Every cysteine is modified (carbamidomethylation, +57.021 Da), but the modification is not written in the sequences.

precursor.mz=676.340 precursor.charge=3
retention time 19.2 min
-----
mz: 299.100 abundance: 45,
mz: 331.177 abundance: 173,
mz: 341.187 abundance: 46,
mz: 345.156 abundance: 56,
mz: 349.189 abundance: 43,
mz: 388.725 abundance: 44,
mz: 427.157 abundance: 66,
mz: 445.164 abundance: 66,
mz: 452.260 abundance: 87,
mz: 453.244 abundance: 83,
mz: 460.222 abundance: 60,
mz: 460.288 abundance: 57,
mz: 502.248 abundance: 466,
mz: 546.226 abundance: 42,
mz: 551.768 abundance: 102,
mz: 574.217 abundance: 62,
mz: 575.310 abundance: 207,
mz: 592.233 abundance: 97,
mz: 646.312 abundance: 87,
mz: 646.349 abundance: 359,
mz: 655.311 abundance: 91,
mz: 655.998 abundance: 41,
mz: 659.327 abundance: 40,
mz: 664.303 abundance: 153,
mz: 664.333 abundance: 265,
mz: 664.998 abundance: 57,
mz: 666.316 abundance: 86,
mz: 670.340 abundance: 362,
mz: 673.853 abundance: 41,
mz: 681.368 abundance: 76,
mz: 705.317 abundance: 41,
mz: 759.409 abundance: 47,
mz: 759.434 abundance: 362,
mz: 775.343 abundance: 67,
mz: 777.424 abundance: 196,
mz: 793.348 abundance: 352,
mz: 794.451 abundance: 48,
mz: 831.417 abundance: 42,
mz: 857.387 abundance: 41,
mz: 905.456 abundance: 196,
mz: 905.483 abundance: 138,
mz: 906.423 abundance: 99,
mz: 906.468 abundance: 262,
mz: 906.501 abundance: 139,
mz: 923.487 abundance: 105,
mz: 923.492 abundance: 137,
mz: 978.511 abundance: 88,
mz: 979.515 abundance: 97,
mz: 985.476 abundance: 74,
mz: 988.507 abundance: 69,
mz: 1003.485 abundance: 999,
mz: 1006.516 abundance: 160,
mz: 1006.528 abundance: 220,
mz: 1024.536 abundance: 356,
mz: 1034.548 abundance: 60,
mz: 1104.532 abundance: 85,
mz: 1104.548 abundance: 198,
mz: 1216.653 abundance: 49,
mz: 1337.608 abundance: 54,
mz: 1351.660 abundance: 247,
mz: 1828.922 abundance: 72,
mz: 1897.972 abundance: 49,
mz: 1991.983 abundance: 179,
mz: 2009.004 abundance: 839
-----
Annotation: y2 +W[+15.9949]K (349.189); y4 +WE (664.303); y5 +E (793.348); y6 +I (906.423); y7 +P (1003.485); y7²⁺ (502.248); y8 +T (1104.532); b6 (681.368); b6²⁺ (341.187); b7 +L (794.451); b8 +E (923.492); b9 +T (1024.536); y2-H2O (331.177); y3-H2O (460.222); y5-H2O (775.343); y7-H2O (985.476); y14-H2O²⁺ (905.456); b4-NH3 (452.260); b6-NH3 (664.333); b7-NH3 (777.424); b7-H2O²⁺ (388.725); b8-H2O (905.483); b8-NH3 (906.468); b8-H2O²⁺ (453.244); b9-H2O (1006.528); b10-NH3 (1104.548); b11-H2O (1216.653); b12-NH3²⁺ (673.853); b14-NH3²⁺ (831.417); parent-H2O³⁺ (670.340); internal PIEWE (655.311)
Candidate: QALRPDLETPIEWEW[+15.9949]K (0.75); or other (0.25)
Observed mass: 2025.998 Da

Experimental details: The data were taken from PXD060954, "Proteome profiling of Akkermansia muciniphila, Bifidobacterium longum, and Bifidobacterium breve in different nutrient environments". This sample is of Akkermansia muciniphila ATCC BAA-835 origin. Sample conditions: strain: ATCC BAA-835; treatment: monoculture; medium: BHI base medium; material: cell pellet; time: 24 h. The protease used was trypsin. The instrument was timsTOF Pro.